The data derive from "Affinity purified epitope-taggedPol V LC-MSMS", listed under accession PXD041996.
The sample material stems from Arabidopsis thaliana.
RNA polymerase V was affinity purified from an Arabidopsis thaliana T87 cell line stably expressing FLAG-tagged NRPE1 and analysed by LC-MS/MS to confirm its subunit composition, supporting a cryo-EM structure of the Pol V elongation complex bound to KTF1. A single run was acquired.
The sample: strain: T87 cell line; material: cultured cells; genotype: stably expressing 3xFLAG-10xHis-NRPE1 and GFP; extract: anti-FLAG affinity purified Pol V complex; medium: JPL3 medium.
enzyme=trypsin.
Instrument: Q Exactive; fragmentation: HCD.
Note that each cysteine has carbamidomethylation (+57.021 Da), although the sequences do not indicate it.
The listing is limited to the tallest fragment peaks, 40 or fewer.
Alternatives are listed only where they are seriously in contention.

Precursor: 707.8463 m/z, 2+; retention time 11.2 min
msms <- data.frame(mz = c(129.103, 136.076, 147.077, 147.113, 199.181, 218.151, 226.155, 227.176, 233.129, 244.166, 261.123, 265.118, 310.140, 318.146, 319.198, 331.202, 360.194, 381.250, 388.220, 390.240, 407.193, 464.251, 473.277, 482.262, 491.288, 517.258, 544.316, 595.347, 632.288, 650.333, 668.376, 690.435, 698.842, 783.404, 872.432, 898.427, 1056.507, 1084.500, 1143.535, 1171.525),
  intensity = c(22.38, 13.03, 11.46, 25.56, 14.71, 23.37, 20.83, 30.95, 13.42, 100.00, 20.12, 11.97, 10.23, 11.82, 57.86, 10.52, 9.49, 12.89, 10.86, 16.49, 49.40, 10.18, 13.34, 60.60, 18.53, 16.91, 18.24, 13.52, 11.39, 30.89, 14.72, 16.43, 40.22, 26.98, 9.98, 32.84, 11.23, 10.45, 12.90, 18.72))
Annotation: 147.113 [y_1 +K], 244.166 [y_2 +P], 331.202 [y_3 +S], 388.220 [y_4 +G], 517.258 [y_5 +E], 632.288 [y_6 +D], 1056.507 [y_10], 650.333 [y_12++ +RS], 668.376 [b_6], 783.404 [b_7 +D], 898.427 [b_8 +D], 1084.500 [b_10 +EG], 1171.525 [b_11 +S], 129.103 [y_1-H2O], 226.155 [y_2-H2O], 1143.535 [a_11], 698.842 [p-H2O++]
Sequences that fit:
  DRSPVLDDEGSPK, probability 0.99
Molecular formula: C58H95N17O24
Bonds covered: 9 of 12
Observed mass: 1413.678 Da